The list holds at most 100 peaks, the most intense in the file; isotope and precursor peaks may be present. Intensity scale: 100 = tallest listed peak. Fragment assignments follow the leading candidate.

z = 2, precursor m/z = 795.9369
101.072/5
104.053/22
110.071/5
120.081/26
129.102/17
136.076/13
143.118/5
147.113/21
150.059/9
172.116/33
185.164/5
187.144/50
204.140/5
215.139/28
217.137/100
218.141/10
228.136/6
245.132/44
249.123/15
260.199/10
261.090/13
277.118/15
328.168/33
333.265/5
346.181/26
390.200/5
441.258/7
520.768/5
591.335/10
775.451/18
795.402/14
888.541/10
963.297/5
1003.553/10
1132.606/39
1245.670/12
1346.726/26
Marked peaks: 217.137 a2, 187.144 int(IT-CO), 245.132 b2, 1132.606 y10, 328.168 b3-H2O, 215.139 int(IT), 346.181 b3, 1346.726 y12, 104.053 imm M, 147.113 y1, 775.451 y7, 129.102 y1-H2O, 1245.670 y11, 1003.553 y9, 591.335 y5, 888.541 y8, 260.199 y2, 218.141 a2 M+1, 441.258 b4-H2O
Top hit: MITIEDIALTTEIK
ID confidence: 0.99
Elemental formula: C70H123N15O24S
Calculated mass: 1589.8586 Da
Share of listed intensity explained: 72%
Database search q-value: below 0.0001
Organism: Bacillus subtilis
Precursor neutral mass: 1589.859 Da
Order not fixed by the main ion series: M1-I2, A8-L9, T10-E12

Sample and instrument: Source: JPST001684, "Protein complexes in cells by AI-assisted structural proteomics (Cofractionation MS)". Sample: Bacillus subtilis subsp. subtilis str. 168. Sample conditions: strain: 168. For digestion, trypsin was used. Source instrument: Q Exactive.